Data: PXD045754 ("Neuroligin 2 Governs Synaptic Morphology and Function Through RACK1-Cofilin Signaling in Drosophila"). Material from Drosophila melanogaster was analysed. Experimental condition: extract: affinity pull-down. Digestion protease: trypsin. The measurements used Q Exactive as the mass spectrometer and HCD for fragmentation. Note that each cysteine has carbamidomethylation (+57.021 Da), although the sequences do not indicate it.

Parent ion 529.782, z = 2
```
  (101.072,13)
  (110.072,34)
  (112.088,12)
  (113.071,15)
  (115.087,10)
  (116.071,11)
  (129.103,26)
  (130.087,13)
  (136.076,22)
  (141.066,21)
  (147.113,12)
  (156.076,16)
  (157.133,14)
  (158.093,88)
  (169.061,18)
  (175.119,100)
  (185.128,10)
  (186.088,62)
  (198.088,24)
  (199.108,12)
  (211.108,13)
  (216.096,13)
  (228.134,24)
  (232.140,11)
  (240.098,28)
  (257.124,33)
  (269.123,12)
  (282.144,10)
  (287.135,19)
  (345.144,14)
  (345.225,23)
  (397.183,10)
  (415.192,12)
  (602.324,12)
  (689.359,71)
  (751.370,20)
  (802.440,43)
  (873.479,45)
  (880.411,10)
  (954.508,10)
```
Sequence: NAALSQELGR
Estimated confidence: very strong, 99%
Other possibilities: none
Theoretical neutral mass: 1057.5516 Da
Cleavages seen: 7 of 9
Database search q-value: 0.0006
Species: Drosophila melanogaster
Precursor neutral mass: 1057.549 Da
Peak identities: imm(Q) = 101.072; imm(R-NH3) = 112.088; int AL-CO = 157.133; a2 = 158.093; b2-NH3 = 169.061; y1 = 175.119; int AL = 185.128; b2 = 186.088; int SQ-H2O = 198.088; int SQ = 216.096; y2 = 232.140; b3-NH3 = 240.098; b3 = 257.124; y3 = 345.225; y5 = 602.324; y6 = 689.359; y7 = 802.440; y8 = 873.479